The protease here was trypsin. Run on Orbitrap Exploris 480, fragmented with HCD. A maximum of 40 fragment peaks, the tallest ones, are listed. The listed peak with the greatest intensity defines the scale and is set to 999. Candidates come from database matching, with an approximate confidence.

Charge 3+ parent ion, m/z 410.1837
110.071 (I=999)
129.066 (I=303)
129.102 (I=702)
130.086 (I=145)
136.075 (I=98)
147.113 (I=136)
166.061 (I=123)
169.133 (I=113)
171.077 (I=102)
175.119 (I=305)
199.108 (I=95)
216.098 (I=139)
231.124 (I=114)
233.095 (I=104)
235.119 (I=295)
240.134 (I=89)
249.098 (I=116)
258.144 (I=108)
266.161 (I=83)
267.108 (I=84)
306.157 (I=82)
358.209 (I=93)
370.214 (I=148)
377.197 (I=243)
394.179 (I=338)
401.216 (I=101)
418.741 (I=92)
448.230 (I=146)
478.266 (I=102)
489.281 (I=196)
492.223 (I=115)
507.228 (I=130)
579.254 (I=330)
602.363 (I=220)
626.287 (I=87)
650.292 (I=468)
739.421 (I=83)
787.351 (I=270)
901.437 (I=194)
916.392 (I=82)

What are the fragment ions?
175.119 -> y1 +R | 306.157 -> y2 +M | 377.197 -> y3 +A | 492.223 -> y4 +D | 787.351 -> y7 +HAS | 394.179 -> y7^2 | 916.392 -> y8 +E | 507.228 -> y9^2 +P | 216.098 -> b2 +TN | 579.254 -> b5 +PEH | 650.292 -> b6 +A | 249.098 -> int EH-18 | 267.108 -> int EH | 110.071 -> H immonium

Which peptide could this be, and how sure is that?
TNPEHASDAMR
Match confidence: confident, 99%
Also possible: -

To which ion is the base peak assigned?
At m/z 110.071: H immonium, corresponding to the immonium ion of histidine.

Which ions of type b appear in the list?
b2, b5 and b6.

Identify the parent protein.
RNA-binding protein 3 (Rbm3, O89086), residues 55 to 65.